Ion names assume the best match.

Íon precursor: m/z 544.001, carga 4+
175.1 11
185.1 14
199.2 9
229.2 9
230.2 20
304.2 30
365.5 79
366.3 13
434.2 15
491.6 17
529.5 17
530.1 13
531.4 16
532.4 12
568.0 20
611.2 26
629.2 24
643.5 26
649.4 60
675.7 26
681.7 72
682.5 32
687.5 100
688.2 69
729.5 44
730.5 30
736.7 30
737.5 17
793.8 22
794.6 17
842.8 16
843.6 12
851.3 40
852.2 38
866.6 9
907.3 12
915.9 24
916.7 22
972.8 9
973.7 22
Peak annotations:
ion	m/z
y1+ +R	175.1
y2+ +E	304.2
y12++	736.7
y13++ +N	793.8
y14++ +D	851.3
y15++ +E	915.9
y15+++	611.2
y16++ +N	972.8
y16+++	649.4
y17+++ +N[Deamidated]	687.5
b2+ +IN[Deamidated]	229.2
Putative peptide: IN[Deamidated]NEDNSQFKDHPTLN[Deamidated]ER
Probability: 0.75
Other possibilities: INN[Deamidated]EDNSQFKDHPTLN[Deamidated]ER (confidence 0.05); IN[Deamidated]NEDN[Deamidated]SQFKDHPTLNER (confidence 0.05); IN[Deamidated]NEDNSQ[Deamidated]FKDHPTLNER (confidence 0.05)
The peaks do not settle the modification site.
Source protein: Serine/threonine-protein kinase tousled-like 1 (TLK1, Q9UKI8) | Position in protein: 438-455

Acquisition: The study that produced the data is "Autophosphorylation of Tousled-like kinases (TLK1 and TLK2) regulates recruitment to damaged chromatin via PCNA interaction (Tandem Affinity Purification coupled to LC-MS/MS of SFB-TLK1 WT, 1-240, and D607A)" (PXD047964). The sample under study is from Homo sapiens. Conditions of this sample: strain: HEK293T; material: cells; treatment: tandem affinity purification with SFB-TLK1 bait; extract: streptavidin and S-protein affinity purified complexes. Digestion: trypsin. Note that the instrument was Orbitrap Fusion Lumos. Fragments were measured at unit resolution, so match them within 0.5 m/z.